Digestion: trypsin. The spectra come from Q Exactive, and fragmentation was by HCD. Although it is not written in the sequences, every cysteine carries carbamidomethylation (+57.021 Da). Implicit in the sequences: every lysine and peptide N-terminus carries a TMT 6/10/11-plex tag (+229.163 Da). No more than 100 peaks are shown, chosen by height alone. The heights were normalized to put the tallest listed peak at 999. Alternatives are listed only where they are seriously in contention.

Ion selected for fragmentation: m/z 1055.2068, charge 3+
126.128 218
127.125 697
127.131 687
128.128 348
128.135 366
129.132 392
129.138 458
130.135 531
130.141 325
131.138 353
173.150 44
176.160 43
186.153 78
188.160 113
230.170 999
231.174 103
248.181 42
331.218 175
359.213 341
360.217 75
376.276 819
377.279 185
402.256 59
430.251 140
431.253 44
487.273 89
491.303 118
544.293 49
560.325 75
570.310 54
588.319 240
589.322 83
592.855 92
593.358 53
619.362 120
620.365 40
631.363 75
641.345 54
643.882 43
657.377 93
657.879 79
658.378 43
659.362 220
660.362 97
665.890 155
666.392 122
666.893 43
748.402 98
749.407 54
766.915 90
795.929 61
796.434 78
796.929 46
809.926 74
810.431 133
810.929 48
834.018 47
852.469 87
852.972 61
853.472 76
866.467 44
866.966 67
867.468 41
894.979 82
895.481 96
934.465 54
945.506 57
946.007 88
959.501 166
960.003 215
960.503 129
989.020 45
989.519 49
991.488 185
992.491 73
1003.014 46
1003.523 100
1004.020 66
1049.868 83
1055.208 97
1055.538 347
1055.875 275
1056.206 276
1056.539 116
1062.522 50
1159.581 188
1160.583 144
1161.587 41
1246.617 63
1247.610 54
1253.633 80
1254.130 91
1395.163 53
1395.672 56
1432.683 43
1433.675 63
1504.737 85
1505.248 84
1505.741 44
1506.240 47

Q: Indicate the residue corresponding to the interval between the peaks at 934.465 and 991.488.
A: The spacing of 57.023 matches glycine (G), whose residue mass is 57.021.

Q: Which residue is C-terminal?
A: The residue is lysine (K).

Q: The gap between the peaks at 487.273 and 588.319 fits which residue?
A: It works out to 101.046, which fits threonine (T) (residue mass 101.048).

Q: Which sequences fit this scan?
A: EAGTAPAKEW(diox)SLGESPAGGEEQDK
Match probability: 0.90
Other candidates: none in contention

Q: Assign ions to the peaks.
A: 126.128 -> reporter ion, 127.125 -> reporter ion, 127.131 -> reporter ion, 128.128 -> reporter ion, 128.135 -> reporter ion, 129.132 -> reporter ion, 129.138 -> reporter ion, 130.135 -> reporter ion, 130.141 -> reporter ion, 131.138 -> reporter ion, 230.170 -> cleaved tag, 231.174 -> cleaved tag M+1, 331.218 -> a1, 359.213 -> b1, 360.217 -> b1 M+1, 376.276 -> y1, 377.279 -> y1 M+1, 402.256 -> a2, 430.251 -> b2, 431.253 -> b2 M+1, 487.273 -> b3, 491.303 -> y2, 560.325 -> a4, 570.310 -> b4-H2O, 588.319 -> b4, 589.322 -> b4 M+1, 592.855 -> b8 2+, 593.358 -> b8 2+ M+1, 619.362 -> y3, 620.365 -> y3 M+1, 631.363 -> a5, 641.345 -> b5-H2O, 657.377 -> b9 2+, 657.879 -> b9 2+ M+1, 658.378 -> b9 2+ M+2, 659.362 -> b5, 660.362 -> b5 M+1, 748.402 -> y4, 749.407 -> y4 M+1, 809.926 -> b11 2+, 810.431 -> b11 2+ M+1, 810.929 -> b11 2+ M+2, 866.467 -> b12 2+, 866.966 -> b12 2+ M+1, 867.468 -> b12 2+ M+2, 894.979 -> b13 2+, 895.481 -> b13 2+ M+1, 934.465 -> y6, 959.501 -> b14 2+, 960.003 -> b14 2+ M+1, 960.503 -> internal PAKEW(diox)S, 991.488 -> y7, 992.491 -> y7 M+1, 1003.014 -> b15 2+, 1003.523 -> b15 2+ M+1, 1004.020 -> b15 2+ M+2, 1055.208 -> p 3+, 1055.538 -> p 3+ M+1, 1055.875 -> p 3+ M+2, 1056.206 -> p 3+ M+3, 1062.522 -> y8, 1159.581 -> y9, 1160.583 -> y9 M+1, 1161.587 -> y9 M+2, 1246.617 -> y10, 1247.610 -> y10 M+1, 1432.683 -> y12, 1433.675 -> y12 M+1

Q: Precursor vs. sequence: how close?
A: +1.9 ppm, based on a calculated m/z of 1055.2048.

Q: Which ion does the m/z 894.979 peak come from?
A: The ion at m/z 894.979 is b13 2+, corresponding to the first 13 residues (EAGTAPAKEWSLG), charge 2+.

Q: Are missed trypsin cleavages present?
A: 1 altogether: after K8.